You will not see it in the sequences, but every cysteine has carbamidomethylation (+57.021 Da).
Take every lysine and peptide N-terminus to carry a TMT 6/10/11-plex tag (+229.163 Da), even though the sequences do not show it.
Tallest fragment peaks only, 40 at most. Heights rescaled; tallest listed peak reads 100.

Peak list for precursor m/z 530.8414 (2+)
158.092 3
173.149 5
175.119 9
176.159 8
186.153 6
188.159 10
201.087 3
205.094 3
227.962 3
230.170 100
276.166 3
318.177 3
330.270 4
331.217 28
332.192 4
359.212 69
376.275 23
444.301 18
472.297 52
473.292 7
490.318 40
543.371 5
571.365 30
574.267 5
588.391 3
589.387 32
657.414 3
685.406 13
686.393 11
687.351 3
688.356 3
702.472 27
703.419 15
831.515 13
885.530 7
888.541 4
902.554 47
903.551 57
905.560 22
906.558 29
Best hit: LFVTVPR
How sure: medium
Alternatives: IFVTVPR (very low)
The sequence fits with Ile and with Leu.
Ions assigned under the best match: 175.119 y1 +R, 472.297 y4 +TVP, 571.365 y5 +V, 490.318 b2 +LF, 589.387 b3 +V, 158.092 y1-NH3, 230.170 tag ion

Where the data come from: The sample derives from Drosophila melanogaster. The sample: material: embryos; time: 18-24 h after egg laying; extract: anti-HA immunoprecipitation; mixed conditions: BRWD3-HA IP and Oregon-R control IP, 3 replicates each. The proteins underwent trypsin digestion. Instrument used: Orbitrap Fusion. Fragmentation used: HCD.